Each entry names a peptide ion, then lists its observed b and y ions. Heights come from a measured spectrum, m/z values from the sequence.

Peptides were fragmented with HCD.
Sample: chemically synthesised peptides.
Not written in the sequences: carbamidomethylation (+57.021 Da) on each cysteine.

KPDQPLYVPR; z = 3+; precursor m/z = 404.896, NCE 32
mass:175.119 | intensity:19 | ion:y1
mass:226.155 | intensity:4 | ion:b2
mass:272.172 | intensity:36 | ion:y2
mass:283.650 | intensity:2 | ion:b5++
mass:340.192 | intensity:2 | ion:b6++
mass:341.182 | intensity:4 | ion:b3
mass:371.240 | intensity:18 | ion:y3
mass:469.241 | intensity:66 | ion:b4
mass:534.303 | intensity:100 | ion:y4
mass:566.293 | intensity:9 | ion:b5
mass:647.388 | intensity:7 | ion:y5
mass:679.377 | intensity:8 | ion:b6
mass:744.440 | intensity:2 | ion:y6
mass:842.441 | intensity:3 | ion:b7

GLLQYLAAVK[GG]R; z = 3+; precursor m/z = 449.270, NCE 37
mass:171.113 | intensity:17 | ion:b2
mass:175.119 | intensity:23 | ion:y1
mass:258.666 | intensity:2 | ion:y3++
mass:284.197 | intensity:7 | ion:b3
mass:294.185 | intensity:2 | ion:y4++
mass:412.255 | intensity:4 | ion:b4
mass:417.257 | intensity:26 | ion:y2
mass:516.325 | intensity:33 | ion:y3
mass:575.319 | intensity:5 | ion:b5
mass:587.362 | intensity:68 | ion:y4
mass:658.399 | intensity:100 | ion:y5
mass:771.484 | intensity:40 | ion:y6
mass:934.547 | intensity:39 | ion:y7
mass:1062.605 | intensity:1 | ion:y8

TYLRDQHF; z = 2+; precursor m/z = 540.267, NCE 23
mass:166.086 | intensity:4 | ion:y1
mass:303.145 | intensity:14 | ion:y2
mass:408.212 | intensity:9 | ion:y6++
mass:431.204 | intensity:19 | ion:y3
mass:457.728 | intensity:100 | ion:b7++
mass:489.743 | intensity:6 | ion:y7++
mass:649.330 | intensity:47 | ion:b5
mass:777.389 | intensity:31 | ion:b6
mass:815.416 | intensity:16 | ion:y6
mass:914.448 | intensity:10 | ion:b7

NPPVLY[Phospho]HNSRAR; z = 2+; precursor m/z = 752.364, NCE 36
mass:175.119 | intensity:50 | ion:y1
mass:212.103 | intensity:21 | ion:b2
mass:246.156 | intensity:17 | ion:y2
mass:309.156 | intensity:9 | ion:b3
mass:370.699 | intensity:5 | ion:y6++
mass:489.289 | intensity:7 | ion:y4
mass:492.214 | intensity:8 | ion:y7++
mass:548.756 | intensity:21 | ion:y8++
mass:598.290 | intensity:7 | ion:y9++
mass:603.332 | intensity:9 | ion:y5
mass:646.817 | intensity:100 | ion:y10++
mass:695.343 | intensity:95 | ion:y11++
mass:740.391 | intensity:19 | ion:y6
mass:983.421 | intensity:26 | ion:y7
mass:1096.505 | intensity:23 | ion:y8
mass:1195.573 | intensity:25 | ion:y9
mass:1292.626 | intensity:64 | ion:y10

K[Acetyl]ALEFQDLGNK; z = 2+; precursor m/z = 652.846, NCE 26
mass:147.113 | intensity:4 | ion:y1
mass:242.150 | intensity:85 | ion:b2
mass:261.156 | intensity:6 | ion:y2
mass:318.177 | intensity:22 | ion:y3
mass:355.234 | intensity:53 | ion:b3
mass:431.261 | intensity:18 | ion:y4
mass:484.277 | intensity:23 | ion:b4
mass:532.275 | intensity:3 | ion:y9++
mass:546.288 | intensity:16 | ion:y5
mass:631.345 | intensity:7 | ion:b5
mass:674.347 | intensity:18 | ion:y6
mass:759.404 | intensity:3 | ion:b6
mass:821.415 | intensity:55 | ion:y7
mass:874.430 | intensity:8 | ion:b7
mass:950.458 | intensity:57 | ion:y8
mass:987.515 | intensity:4 | ion:b8
mass:1044.536 | intensity:1 | ion:b9
mass:1063.542 | intensity:100 | ion:y9
mass:1134.579 | intensity:25 | ion:y10
mass:1158.579 | intensity:1 | ion:b10

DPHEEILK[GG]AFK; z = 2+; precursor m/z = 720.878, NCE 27
mass:147.113 | intensity:3 | ion:y1
mass:294.181 | intensity:3 | ion:y2
mass:350.146 | intensity:3 | ion:b3
mass:365.218 | intensity:3 | ion:y3
mass:479.188 | intensity:2 | ion:b4
mass:607.356 | intensity:3 | ion:y4
mass:608.231 | intensity:1 | ion:b5
mass:614.838 | intensity:80 | ion:y9++
mass:663.364 | intensity:100 | ion:y10++
mass:720.440 | intensity:10 | ion:y5
mass:833.524 | intensity:3 | ion:y6
mass:834.399 | intensity:1 | ion:b7
mass:962.567 | intensity:8 | ion:y7
mass:1091.609 | intensity:14 | ion:y8
mass:1228.668 | intensity:3 | ion:y9